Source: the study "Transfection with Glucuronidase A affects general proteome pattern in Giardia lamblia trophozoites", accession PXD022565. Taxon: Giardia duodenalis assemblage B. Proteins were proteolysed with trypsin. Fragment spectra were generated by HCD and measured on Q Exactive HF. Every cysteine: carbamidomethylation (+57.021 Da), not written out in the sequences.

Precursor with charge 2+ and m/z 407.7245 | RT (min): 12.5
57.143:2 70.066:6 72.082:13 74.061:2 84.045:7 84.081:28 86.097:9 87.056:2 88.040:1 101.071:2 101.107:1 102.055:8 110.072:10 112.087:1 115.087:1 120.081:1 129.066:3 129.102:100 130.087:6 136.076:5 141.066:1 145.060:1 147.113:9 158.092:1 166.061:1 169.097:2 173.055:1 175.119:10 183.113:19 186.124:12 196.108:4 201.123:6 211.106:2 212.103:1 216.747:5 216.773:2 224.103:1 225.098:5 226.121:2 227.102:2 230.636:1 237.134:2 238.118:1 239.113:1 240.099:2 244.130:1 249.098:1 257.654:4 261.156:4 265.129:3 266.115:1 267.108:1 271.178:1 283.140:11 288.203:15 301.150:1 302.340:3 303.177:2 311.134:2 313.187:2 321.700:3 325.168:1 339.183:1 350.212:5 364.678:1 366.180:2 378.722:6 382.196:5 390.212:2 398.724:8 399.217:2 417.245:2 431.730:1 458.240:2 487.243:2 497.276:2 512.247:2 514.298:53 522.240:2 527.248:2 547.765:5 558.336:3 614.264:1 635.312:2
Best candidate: DGKPELR
Certainty: 99%
Mods: none
Chemical formula: C34H59N11O12
Explained intensity: 40%
Bond coverage: 6 of 6
Precursor neutral mass: 813.434 Da
Assignments: 514.298 -> y4; 84.081 -> Imm-K-NH3; 288.203 -> y2; 283.140 -> b3-H2O; 175.119 -> y1; 86.097 -> Imm-L/I; 102.055 -> Imm-E; 398.724 -> precursor-H2O²⁺; 84.045 -> Imm-E-H2O; 70.066 -> Imm-P; 350.212 -> y6²⁺; 257.654 -> y4²⁺; 321.700 -> y5²⁺; 497.276 -> y4-NH3; 417.245 -> y3; 399.217 -> precursor-NH3²⁺; 313.187 -> y5-NH3²⁺; 527.248 -> b5; 301.150 -> b3; 88.040 -> a1; 145.060 -> a2; 112.087 -> Imm-R-NH3; 101.107 -> Imm-K; 158.092 -> y1-NH3; 271.178 -> y2-NH3; 173.055 -> b2